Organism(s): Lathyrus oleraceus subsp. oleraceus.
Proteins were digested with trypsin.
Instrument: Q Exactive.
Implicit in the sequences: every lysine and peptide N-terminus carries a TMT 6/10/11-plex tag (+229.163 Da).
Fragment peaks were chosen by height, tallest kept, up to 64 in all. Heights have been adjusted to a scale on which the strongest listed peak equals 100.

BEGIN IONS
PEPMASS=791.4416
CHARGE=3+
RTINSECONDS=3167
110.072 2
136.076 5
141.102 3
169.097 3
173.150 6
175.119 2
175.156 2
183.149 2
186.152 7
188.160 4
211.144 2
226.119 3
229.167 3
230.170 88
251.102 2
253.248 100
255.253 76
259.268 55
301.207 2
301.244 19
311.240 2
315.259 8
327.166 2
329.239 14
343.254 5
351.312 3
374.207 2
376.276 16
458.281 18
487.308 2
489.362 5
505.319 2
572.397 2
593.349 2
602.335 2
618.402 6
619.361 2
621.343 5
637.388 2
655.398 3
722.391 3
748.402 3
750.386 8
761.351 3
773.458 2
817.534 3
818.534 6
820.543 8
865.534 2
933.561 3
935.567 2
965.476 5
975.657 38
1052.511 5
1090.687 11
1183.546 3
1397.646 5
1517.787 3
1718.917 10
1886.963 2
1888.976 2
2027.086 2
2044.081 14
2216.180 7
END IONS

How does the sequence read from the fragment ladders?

Neutral mass 2371.303 Da (precursor m/z 791.4416, 3+).

y ions in order from the C-terminus, measured from water plus a proton (19.018):
y1 376.276: +357.258 = K(+229.16)
y2 489.362: +113.086 = L/I
y3 618.402: +129.040 = E
y4 975.657: +357.255 = K(+229.16)
y5 1090.687: +115.030 = maybe D
From: last y ion; to: whole peptide (MH+); difference: 1281.62 = an unresolved gap

Here is the b series, read from the N-terminus and starting from a proton (1.007):
b1 343.254: +342.247 = L/I with the terminal +229.16
b2 458.281: +115.027 = D
b3 621.343: +163.062 = Y
b4 750.386: +129.043 = E
b6 965.476: +215.090 = a gap that could be N + T, or Q + S
b7 1052.511: +87.035 = S
b8 1183.546: +131.035 = M
b10 1397.646: +214.100 = a gap that could be D + V

From b 1183.546, y 1090.687 and the neutral mass: 99.08 = V

Putting the steps together: LDYE[gap 215.090]SMV[gap 115.030]KELK. This is not a full sequence. L = Leu or Ile.

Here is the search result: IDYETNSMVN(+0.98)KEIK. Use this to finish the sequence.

TN weighs 215.091, for the gap of 215.090.
N(+0.98) weighs 115.027, for the gap of 115.030.
The whole peptide comes to 2371.291 Da, against 2371.303 measured.

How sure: almost certain, 99%
Peaks accounted for: 136.076 = Imm-Y, 230.170 = whole tag, 315.259 = a1, 343.254 = b1, 376.276 = y1, 458.281 = b2, 489.362 = y2, 593.349 = a3, 602.335 = internal-N(+0.98)KE, 618.402 = y3, 621.343 = b3, 722.391 = a4, 750.386 = b4, 965.476 = b6, 975.657 = y4, 1052.511 = b7, 1090.687 = y5, 1183.546 = b8, 1397.646 = b10